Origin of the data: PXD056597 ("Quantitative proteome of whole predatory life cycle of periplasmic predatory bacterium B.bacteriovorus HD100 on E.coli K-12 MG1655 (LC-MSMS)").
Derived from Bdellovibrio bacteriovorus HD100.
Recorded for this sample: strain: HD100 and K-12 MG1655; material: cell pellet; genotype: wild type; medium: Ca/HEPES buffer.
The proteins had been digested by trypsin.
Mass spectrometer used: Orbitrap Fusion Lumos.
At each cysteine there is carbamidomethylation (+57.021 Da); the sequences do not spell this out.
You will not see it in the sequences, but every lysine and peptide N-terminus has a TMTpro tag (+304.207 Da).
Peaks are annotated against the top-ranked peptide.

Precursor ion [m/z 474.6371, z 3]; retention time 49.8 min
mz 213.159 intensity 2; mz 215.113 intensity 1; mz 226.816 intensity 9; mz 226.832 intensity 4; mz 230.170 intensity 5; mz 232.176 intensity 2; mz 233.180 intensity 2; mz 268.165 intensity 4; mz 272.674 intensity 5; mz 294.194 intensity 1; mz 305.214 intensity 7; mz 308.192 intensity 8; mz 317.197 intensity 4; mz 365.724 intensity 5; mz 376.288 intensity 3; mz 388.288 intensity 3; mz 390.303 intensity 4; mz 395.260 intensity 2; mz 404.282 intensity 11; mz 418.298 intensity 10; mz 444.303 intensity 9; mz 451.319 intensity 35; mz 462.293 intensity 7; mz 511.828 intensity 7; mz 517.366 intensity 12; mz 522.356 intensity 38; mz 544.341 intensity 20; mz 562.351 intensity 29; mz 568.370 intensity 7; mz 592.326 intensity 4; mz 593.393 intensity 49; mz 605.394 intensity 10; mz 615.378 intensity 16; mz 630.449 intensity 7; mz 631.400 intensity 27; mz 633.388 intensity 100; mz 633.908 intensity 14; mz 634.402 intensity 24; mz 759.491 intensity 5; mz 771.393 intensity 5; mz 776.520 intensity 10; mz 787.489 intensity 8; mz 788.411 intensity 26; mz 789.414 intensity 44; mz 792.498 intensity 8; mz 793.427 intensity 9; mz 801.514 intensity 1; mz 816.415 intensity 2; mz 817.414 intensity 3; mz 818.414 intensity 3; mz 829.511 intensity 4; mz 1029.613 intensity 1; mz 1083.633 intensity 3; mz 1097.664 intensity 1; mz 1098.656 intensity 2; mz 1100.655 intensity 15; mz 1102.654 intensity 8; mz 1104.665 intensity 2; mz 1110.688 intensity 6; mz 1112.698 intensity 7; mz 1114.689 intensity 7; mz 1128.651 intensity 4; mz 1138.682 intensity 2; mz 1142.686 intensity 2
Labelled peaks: y1 +K (451.319); y2 +A (522.356); y3 +A (593.393); y5++ +PV (395.260); b1 +V (404.282); b3 +AS (562.351); b4 +A (633.388); b6 +PV (829.511); b3-H2O (544.341); b4-H2O (615.378); a1 (376.288); a4 (605.394); a6 (801.514); int. APV (268.165); tag ion (305.214)
Proposed peptide: VASAPVAAK, 0.99
Modified residues: only the fixed ones
Chemical formula: C52[13C]14H114N12[15N]4O17
Precursor mass error: -0.3 ppm
Explained intensity: 47%
Protein match: Uncharacterized protein (Bd0217, Q6MR80)
Position in protein: 28-36
Organism: Bdellovibrio bacteriovorus
Neutral mass: 1420.889 Da